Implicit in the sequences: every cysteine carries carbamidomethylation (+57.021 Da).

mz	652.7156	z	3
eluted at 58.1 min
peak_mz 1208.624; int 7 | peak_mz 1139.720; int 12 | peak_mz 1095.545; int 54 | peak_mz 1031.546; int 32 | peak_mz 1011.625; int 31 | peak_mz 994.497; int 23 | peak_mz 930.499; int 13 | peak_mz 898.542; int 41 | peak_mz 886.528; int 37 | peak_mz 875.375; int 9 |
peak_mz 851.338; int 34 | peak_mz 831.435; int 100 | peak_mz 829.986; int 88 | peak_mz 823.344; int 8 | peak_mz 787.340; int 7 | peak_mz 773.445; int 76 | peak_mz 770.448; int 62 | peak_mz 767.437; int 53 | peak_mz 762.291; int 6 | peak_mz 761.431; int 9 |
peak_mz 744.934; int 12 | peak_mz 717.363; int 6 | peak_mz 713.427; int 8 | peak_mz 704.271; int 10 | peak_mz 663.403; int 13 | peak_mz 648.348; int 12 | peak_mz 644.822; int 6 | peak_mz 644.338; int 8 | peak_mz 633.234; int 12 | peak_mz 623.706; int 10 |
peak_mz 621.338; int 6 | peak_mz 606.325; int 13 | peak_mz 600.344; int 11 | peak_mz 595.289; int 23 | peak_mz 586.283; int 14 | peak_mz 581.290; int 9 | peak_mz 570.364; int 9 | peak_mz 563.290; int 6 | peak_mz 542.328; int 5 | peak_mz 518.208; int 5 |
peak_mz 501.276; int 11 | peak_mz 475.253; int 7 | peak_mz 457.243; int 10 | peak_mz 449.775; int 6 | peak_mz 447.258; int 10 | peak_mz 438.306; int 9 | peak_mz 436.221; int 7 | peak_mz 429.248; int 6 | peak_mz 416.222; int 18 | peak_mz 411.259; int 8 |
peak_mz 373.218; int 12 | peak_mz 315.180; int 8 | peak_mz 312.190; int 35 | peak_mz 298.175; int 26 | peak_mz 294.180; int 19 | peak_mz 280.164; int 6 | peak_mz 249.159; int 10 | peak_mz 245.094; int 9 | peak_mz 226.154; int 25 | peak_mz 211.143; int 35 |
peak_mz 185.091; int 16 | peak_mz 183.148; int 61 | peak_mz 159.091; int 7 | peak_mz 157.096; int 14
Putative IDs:
#1 SPILGYWKIKGLVQPTR - high
Modified residues: none
Molecular formula: C93H150N24O22
Monoisotopic mass: 1955.1357 Da
Precursor error: -5.5 ppm
Backbone bonds with an ion: 14 of 16
Source protein: Glutathione S-transferase class-mu 26 kDa isozyme (P08515)
Protein's organism: Schistosoma japonicum
Stretches of unproven order: P15-R17
Peaks accounted for: 157.10 is a_2; 159.09 is immonium W; 185.09 is b_2; 280.16 is b_3-H2O; 298.18 is b_3; 373.22 is y_3; 411.26 is b_4; 447.26 is internal-ILGY; 449.78 is y_8^2+; 501.28 is y_4; 570.36 is y_10^2+; 600.34 is y_5; 623.71 is y_16^3+; 663.40 is y_11^2+; 713.43 is y_6; 744.93 is y_12^2+; 770.45 is y_7; 773.45 is y_13^2+; 829.99 is y_14^2+; 886.53 is y_15^2+; 898.54 is y_8; 1011.63 is y_9; 1139.72 is y_10

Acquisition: The sample under study is from Mus musculus. Experimental condition: material: neutrophils; treatment: fMLP; bait GST-Rac1-G15A; extract: GST-Rac1-G15A pull-down, high-pH reversed-phase fractions. The proteins were cleaved with trypsin. How were the spectra acquired? On Orbitrap Fusion Lumos, using HCD.